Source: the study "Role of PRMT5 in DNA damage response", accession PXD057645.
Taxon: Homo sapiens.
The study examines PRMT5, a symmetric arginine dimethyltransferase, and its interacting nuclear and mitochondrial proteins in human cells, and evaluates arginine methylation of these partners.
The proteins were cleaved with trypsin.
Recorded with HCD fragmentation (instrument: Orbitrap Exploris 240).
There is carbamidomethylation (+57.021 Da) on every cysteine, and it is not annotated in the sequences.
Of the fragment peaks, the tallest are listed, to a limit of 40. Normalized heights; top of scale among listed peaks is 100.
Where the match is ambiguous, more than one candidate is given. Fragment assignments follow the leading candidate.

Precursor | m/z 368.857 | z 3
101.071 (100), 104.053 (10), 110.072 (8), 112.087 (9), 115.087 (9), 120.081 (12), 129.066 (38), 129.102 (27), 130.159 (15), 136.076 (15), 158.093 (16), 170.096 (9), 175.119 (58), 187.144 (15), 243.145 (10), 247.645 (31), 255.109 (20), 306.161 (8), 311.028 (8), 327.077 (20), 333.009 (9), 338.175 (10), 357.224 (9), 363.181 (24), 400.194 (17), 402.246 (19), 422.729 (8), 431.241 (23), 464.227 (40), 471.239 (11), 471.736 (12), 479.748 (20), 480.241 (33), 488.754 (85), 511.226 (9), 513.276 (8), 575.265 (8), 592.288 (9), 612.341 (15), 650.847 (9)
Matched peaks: a2+ (101.071); y8++ (488.754); y1+ (175.119); y4+ (464.227); b2+ (129.066); y8-NH3++ (480.241); y3+ (363.181); y7++ (431.241); y8-H2O++ (479.748); b4+ (400.194); y1-NH3+ (158.093); imm. M (104.053); y5+ (592.288); imm. R-NH3 (112.087); y5-NH3+ (575.265); y2+ (306.161); b5+ (513.276); y7-NH3++ (422.729)
Best match: GADRLQTGMR
Confidence: high
Formula: C43H77N17O15S
Monoisotopic mass: 1103.5506 Da
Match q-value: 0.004
Observed mass: 1103.549 Da
Peptide ends: one end was not made by the enzyme
Residues the ladder does not order: G1-A2